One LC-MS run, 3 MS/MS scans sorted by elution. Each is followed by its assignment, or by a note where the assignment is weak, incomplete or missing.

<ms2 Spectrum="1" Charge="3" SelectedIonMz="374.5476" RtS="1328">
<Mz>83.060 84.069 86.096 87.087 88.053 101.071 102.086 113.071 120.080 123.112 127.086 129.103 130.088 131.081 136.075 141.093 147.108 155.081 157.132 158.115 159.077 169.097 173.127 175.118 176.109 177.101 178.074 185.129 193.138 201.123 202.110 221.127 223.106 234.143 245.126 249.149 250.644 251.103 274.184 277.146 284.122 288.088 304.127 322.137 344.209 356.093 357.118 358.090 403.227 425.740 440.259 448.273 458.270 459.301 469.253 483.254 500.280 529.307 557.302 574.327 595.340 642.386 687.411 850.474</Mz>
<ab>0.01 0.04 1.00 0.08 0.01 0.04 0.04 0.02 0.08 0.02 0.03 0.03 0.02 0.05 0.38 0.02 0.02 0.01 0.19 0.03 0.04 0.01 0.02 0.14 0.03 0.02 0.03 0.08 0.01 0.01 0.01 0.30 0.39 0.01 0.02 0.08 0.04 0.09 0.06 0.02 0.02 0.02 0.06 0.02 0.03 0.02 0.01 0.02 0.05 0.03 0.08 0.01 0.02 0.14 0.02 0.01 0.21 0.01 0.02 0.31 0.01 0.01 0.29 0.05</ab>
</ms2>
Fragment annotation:
ion	m/z
y_1 +R	175.118
y_2 +V	274.184
y_3 +K(cam)	459.301
y_4 +D	574.327
y_5 +L	687.411
y_5^2	344.209
y_6 +Y	850.474
y_6^2	425.740
y_7^2 +S	469.253
b_2 +LA	185.129
y_4-NH3	557.302
a_2	157.132
internal AS-CO	131.081
internal AS	159.077
internal SY-CO	223.106
internal SY	251.103
internal ASY-H2O	304.127
internal ASY	322.137
imm L/I	86.096
imm Y	136.075
Top hit: LASYLDK(cam)VR [85%]
Formula: C50H84N14O15
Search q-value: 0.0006

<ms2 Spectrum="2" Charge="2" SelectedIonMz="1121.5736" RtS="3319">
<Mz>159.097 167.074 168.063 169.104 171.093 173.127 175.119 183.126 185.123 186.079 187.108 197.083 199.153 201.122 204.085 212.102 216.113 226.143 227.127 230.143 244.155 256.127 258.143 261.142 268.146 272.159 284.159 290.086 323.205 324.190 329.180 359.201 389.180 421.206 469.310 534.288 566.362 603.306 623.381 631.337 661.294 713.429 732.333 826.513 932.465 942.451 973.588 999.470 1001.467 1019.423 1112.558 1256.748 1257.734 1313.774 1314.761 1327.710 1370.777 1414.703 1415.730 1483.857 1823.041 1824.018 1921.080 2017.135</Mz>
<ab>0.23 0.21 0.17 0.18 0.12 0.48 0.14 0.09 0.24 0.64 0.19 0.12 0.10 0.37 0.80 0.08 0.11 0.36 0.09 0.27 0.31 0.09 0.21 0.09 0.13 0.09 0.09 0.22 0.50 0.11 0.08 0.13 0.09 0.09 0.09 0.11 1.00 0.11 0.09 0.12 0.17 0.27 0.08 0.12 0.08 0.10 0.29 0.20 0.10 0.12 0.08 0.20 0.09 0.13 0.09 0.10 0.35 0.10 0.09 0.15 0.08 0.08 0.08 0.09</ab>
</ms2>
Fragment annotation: nothing assigned
Top hit: unknown

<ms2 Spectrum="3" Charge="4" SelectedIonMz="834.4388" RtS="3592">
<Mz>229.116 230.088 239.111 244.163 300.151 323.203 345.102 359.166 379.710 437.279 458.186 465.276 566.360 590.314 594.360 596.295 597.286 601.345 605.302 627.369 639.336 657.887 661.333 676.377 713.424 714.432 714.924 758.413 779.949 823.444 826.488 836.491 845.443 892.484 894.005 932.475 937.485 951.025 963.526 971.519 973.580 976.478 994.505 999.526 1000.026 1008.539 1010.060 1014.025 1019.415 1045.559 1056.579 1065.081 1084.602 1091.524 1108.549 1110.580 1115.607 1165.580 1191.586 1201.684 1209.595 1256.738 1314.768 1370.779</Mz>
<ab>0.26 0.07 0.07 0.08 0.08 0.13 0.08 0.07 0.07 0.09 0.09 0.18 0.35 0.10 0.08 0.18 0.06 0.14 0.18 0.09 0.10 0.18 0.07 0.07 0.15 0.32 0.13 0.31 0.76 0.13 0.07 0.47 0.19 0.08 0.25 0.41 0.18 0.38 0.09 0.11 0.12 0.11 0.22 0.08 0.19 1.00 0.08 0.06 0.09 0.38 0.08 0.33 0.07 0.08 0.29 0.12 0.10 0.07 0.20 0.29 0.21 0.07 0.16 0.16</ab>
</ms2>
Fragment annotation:
ion	m/z
y_2 +PK	244.163
y_5 +PPK	566.360
y_6 +F	713.424
y_8 +FI	973.580
y_11 +PSV	1256.738
y_13 +GG	1370.779
b_2 +(fo)-TV	229.116
b_3 +A	300.151
Top hit: (fo)-TVAPSTC(cam)SKPTC(cam)PPPELLGGPSVFIFPPKPK [25%] or T(fo)VAPSTC(cam)SKPTC(cam)PPPELLGGPSVFIFPPKPK [10%]
The site of the modification is ambiguous.

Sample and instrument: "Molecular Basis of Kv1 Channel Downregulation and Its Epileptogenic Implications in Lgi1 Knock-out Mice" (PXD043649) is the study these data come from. Species sampled: Mus musculus. Conditions of this sample: extract: anti-Kv1.2 immunoprecipitate (CHAPS-solubilised). Cleaved with trypsin. Instrument | Q Exactive.